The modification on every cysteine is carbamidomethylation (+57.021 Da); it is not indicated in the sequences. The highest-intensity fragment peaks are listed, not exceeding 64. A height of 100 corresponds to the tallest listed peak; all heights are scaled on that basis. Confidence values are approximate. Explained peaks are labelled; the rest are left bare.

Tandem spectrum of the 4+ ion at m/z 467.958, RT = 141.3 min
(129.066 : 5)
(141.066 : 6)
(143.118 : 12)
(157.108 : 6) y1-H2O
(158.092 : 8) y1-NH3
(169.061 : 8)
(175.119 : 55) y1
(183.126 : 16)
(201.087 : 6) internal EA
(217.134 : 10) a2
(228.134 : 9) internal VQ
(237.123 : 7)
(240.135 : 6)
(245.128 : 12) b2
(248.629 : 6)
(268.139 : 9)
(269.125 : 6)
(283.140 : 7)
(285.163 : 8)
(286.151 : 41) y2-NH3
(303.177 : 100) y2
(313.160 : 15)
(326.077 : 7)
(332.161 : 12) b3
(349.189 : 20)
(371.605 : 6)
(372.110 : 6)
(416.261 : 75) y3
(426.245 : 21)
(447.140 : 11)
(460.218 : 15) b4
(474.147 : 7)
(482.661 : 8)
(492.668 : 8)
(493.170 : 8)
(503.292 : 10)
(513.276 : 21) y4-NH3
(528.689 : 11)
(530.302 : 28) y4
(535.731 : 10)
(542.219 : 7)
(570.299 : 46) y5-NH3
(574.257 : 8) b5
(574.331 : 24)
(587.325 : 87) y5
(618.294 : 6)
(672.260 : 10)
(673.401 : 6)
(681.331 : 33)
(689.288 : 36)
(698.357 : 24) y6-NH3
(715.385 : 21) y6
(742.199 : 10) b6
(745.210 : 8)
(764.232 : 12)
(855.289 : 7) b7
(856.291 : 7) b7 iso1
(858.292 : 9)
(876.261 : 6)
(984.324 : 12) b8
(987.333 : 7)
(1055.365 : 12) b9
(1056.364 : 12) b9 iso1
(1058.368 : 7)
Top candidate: FPSQNDLEAVQGNIQR and an iron(III) ion in place of three protons (+52.911 Da), position not fixed by the fragments (good, 90%)
Precursor neutral mass: 1867.803 Da

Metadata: Experimental condition: organism: Synechococcus; treatment: cyanophage infection. Enzymatic digestion was performed using trypsin. These are HCD spectra acquired on Q Exactive.